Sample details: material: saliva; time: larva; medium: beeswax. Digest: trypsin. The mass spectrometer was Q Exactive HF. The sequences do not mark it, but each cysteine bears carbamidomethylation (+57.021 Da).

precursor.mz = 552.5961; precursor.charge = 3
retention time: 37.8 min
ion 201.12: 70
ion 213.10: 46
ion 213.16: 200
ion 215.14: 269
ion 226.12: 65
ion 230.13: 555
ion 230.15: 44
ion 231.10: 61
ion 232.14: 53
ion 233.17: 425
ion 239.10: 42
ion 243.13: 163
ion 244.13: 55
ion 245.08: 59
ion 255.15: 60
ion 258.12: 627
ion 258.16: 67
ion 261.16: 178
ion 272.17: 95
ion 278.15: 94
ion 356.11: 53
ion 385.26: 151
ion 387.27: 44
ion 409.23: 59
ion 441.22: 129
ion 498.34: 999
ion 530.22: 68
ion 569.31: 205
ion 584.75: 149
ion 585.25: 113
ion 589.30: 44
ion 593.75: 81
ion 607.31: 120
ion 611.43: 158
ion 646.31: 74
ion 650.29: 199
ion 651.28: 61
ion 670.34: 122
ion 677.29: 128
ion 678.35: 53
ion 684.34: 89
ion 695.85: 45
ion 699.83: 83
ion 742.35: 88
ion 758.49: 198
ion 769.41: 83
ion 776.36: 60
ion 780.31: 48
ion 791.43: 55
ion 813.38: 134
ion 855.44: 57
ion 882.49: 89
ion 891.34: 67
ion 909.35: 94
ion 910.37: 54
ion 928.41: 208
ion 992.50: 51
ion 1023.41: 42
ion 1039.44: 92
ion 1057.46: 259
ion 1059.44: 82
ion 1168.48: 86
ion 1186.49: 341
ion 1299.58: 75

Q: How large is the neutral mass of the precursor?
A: The m/z less the proton mass (1.00728), all multiplied by 3, is 1654.766 Da.

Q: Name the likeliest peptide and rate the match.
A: AWVLEEN(deam)EDKYMK [confident, 99%]

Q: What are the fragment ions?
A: {"278.15": "y(2)+ +MK", "441.22": "y(3)+ +Y", "569.31": "y(4)+ +K", "684.34": "y(5)+ +D", "813.38": "y(6)+ +E", "928.41": "y(7)+ +N(deam)", "1057.46": "y(8)+ +E", "1186.49": "y(9)+ +E", "593.75": "y(9)++", "1299.58": "y(10)+ +L", "650.29": "y(10)++", "699.83": "y(11)++ +V", "258.12": "b(2)+ +AW", "1039.44": "y(8)-H2O+", "1168.48": "y(9)-H2O+", "584.75": "y(9)-H2O++", "230.13": "a(2)+"}

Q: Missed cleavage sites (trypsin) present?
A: 1 missed, following K10.

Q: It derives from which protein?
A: Basic juvenile hormone-suppressible protein 1 (LOC113509921, A0A6J1WF64), residues 70 to 82.